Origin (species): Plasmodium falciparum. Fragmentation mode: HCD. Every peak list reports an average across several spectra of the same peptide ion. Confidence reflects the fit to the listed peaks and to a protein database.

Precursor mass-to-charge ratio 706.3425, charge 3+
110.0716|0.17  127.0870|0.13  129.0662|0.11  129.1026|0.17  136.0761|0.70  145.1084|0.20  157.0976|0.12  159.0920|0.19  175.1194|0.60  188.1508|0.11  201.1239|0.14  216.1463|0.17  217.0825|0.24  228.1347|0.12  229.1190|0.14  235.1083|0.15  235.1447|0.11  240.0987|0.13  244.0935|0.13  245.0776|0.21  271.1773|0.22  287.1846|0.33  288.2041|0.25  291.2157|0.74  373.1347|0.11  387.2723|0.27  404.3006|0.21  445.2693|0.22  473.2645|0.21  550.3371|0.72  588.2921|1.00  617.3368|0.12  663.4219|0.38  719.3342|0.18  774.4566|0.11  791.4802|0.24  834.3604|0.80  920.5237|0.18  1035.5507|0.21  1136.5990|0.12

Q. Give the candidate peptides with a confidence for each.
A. [iTRAQ4plex]-AAWDMDFTDEQIYVLR
Match confidence: firm

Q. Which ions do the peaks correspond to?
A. 175.1194 (y1) | 288.2041 (y2) | 387.2723 (y3) | 550.3371 (y4) | 663.4219 (y5) | 791.4802 (y6) | 920.5237 (y7) | 1035.5507 (y8) | 1136.5990 (y9) | 216.1463 (b1) | 287.1846 (b2) | 473.2645 (b3) | 588.2921 (b4) | 719.3342 (b5) | 834.3604 (b6) | 271.1773 (y2-NH3) | 774.4566 (y6-NH3) | 188.1508 (a1) | 445.2693 (a3) | 217.0825 (int(TD)) | 245.0776 (int(DE)) | 373.1347 (int(DEQ)) | 136.0761 (Imm-Y) | 159.0920 (Imm-W) | 145.1084 (cleaved tag)

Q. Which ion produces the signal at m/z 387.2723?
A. Peak m/z 387.2723 -> y3: the last 3 residues (VLR), charge 1+.

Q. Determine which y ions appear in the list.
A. y1, y2, y3, y4, y5, y6, y7, y8 and y9.

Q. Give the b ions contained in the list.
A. b1, b2, b3, b4, b5 and b6.